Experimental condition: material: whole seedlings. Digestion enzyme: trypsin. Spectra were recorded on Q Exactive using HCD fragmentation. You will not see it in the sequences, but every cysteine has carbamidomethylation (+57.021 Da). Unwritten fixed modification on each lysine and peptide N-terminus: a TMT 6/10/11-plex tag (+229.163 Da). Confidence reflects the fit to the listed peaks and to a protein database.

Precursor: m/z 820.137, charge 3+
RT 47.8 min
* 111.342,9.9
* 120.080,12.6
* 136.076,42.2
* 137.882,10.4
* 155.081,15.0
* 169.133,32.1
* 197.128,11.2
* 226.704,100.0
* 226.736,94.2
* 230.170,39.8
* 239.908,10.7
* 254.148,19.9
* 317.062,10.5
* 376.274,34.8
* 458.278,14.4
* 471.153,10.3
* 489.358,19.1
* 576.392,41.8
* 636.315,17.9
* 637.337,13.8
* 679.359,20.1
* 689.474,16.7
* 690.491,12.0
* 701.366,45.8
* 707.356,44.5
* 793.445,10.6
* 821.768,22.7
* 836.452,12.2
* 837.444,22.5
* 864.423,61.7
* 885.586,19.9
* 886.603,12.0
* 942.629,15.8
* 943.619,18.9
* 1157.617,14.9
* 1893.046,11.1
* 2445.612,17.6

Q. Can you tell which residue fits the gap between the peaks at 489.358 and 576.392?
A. Taking the difference yields 87.034, in agreement with serine (S), residue mass 87.032.

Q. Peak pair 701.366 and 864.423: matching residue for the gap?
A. That is a gap of 163.057, so it matches tyrosine (Y) (residue mass 163.063).

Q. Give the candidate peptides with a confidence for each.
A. {"LDENYPPVYPVGPVLSLK": "confident, 99%"}

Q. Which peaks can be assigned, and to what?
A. 376.274 -> y1; 489.358 -> y2; 576.392 -> y3; 689.474 -> y4; 885.586 -> y6; 942.629 -> y7; 458.278 -> b2; 701.366 -> b4; 864.423 -> b5; 1157.617 -> b8; 254.148 -> int PVG; 136.076 -> imm Y; 230.170 -> intact tag; 886.603 -> y6+i; 943.619 -> y7+i